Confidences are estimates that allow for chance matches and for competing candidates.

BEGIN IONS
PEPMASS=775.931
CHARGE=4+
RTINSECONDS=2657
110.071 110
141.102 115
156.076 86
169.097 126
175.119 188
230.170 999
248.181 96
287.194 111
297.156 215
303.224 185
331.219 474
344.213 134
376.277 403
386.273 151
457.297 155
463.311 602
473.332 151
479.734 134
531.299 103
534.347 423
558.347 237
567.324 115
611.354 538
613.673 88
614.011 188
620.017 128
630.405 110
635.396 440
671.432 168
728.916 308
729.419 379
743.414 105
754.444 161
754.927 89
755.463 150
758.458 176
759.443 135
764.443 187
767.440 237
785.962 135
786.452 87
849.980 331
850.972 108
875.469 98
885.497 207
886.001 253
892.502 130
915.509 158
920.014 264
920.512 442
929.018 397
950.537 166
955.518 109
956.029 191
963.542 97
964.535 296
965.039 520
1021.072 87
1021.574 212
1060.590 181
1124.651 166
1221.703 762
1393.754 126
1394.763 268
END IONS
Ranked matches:
- [TMT6plex]-RPETK[TMT6plex]PSSDLEASALPAQETASK[TMT6plex] [0.99]
Modified residues: a TMT 6/10/11-plex tag on the N-terminus, a TMT 6/10/11-plex tag on K5 and a TMT 6/10/11-plex tag on K23; Elemental formula: C125[13C]12H229N32[15N]3O45; Monoisotopic mass: 3099.7020 Da; Intensity explained: 52%; Bonds covered: 14 of 22; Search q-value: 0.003; Source protein: Isoform 2 of Protein FAM114A2 (Fam114a2, Q8VE88-2); Location: 43-65; Order not shown by the fragments: P2-D9, L10-E11
Matched peaks: intact tag = 230.170, int. PAQ = 297.156, y1 = 376.277, b1 = 386.273, y2 = 463.311, y3 = 534.347, y4 = 635.396, b9++ = 728.916, b9++ iso1 = 729.419, y5 = 764.443, b11++ = 849.980, y6-NH3 = 875.469, b12++ = 885.497, b12++ iso1 = 886.001, y6 = 892.502, b13-H2O++ = 920.014, b13-NH3++ = 920.512, b13++ = 929.018, b14-H2O++ = 955.518, b14-NH3++ = 956.029, y7 = 963.542, b14++ = 964.535, b14++ iso1 = 965.039, b15++ = 1021.072, y8 = 1060.590

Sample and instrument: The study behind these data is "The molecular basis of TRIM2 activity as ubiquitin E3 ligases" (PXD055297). Species listed for the study: Homo sapiens and Mus musculus. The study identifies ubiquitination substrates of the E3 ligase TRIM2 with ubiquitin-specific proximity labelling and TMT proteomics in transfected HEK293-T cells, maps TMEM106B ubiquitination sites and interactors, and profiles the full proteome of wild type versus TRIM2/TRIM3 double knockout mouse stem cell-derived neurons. The sample: method: TMT isobaric labelling, high pH reversed-phase fractionation, nanoLC-MS/MS DDA; fraction: fraction 10. The enzyme used for digestion was trypsin. Fragmentation used: HCD.